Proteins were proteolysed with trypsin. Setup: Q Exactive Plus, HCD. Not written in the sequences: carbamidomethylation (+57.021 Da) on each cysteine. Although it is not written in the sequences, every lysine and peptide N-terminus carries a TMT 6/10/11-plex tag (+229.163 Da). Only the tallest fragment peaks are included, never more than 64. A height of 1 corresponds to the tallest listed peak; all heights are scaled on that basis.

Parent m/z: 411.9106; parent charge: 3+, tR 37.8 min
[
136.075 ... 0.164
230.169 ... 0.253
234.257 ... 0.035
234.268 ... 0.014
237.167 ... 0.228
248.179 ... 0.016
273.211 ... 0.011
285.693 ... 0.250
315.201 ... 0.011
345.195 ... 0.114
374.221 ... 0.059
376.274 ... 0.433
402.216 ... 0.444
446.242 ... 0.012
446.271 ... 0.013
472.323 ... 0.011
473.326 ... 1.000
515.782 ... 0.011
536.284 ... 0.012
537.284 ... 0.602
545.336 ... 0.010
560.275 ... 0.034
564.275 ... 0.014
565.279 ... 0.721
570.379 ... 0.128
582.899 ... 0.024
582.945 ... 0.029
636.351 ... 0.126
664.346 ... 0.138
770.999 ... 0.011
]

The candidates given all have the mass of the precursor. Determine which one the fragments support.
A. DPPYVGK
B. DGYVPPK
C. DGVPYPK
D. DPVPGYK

B, i.e. DGYVPPK. Ion types: b and y; matched: 2 for A, 9 for B, 5 for C and 2 for D.

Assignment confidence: firm
Peak annotations:
136.075 → immonium Y
230.169 → cleaved tag
237.167 → y2++
285.693 → y3++
345.195 → b1
374.221 → a2
376.274 → y1
402.216 → b2
473.326 → y2
537.284 → a3
565.279 → b3
570.379 → y3
636.351 → a4
664.346 → b4